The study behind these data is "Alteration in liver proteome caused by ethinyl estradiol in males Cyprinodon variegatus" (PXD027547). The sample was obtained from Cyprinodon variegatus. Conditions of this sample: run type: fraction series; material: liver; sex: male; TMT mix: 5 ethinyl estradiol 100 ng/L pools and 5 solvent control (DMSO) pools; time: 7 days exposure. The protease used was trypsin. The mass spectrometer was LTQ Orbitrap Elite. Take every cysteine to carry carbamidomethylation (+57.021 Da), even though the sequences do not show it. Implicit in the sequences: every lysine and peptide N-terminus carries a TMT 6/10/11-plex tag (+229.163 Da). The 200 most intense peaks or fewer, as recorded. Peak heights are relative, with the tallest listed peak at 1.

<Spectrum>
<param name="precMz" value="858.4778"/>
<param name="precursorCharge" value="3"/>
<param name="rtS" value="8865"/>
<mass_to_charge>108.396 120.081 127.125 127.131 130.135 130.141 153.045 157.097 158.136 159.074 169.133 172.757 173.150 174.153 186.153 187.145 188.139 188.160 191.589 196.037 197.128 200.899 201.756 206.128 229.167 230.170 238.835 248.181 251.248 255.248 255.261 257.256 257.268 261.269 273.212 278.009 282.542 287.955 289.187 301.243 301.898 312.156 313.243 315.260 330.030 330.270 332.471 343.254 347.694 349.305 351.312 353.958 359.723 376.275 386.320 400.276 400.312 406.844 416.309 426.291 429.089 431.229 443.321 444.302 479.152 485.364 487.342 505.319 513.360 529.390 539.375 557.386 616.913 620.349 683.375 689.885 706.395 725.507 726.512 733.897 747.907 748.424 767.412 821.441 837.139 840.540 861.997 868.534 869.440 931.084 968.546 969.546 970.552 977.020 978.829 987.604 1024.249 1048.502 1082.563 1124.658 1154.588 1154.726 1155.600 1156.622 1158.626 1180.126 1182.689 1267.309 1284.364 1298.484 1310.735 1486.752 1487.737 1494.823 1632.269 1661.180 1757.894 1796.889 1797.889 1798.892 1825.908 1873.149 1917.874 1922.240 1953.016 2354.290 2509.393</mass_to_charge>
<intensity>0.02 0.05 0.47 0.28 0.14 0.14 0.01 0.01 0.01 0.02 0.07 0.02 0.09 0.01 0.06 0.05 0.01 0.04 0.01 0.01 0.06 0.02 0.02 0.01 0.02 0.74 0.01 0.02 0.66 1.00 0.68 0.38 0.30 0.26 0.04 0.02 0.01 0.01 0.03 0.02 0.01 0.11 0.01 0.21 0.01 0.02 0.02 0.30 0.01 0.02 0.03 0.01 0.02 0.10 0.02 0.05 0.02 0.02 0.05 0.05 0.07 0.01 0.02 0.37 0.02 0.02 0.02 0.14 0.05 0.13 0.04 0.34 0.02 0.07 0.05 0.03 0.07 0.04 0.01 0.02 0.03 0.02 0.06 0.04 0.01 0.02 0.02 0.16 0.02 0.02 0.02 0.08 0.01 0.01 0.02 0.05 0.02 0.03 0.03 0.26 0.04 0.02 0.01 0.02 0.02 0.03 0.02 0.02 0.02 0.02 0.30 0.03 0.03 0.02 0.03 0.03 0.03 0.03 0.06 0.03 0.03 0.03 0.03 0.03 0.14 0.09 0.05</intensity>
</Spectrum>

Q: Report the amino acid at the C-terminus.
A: It is lysine (K).

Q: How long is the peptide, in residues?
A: The peptide is 16 residues long.

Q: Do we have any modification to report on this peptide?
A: Yes. Reportable: oxidation on M8.

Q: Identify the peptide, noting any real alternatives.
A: ITLPVDFM[+15.9949]TADKFDEK
Assignment confidence: very high

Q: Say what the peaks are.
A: 376.275 [y1], 505.319 [y2], 620.349 [y3], 767.412 [y4], 1310.735 [y7], 706.395 [y8(2+)], 343.254 [b1], 444.302 [b2], 557.386 [b3], 868.534 [b6], 1494.823 [y9-CH4SO], 426.291 [b2-H2O], 539.375 [b3-H2O], 315.260 [a1], 416.309 [a2], 529.390 [a3], 840.540 [a6], 837.139 [p-CH4SO(3+)], 312.156 [PVD internal], 120.081 [F immonium], 230.170 [tag ion], 127.125 [reporter], 127.131 [reporter], 130.135 [reporter], 130.141 [reporter]

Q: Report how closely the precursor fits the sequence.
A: The deviation from the calculated m/z of 858.4762 is +1.9 ppm.

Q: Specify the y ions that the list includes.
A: y1, y2, y3, y4, y7 and y8.

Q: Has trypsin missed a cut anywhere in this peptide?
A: Cleavage was missed after K12, for a total of 1.

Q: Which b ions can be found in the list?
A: b1, b2, b3 and b6.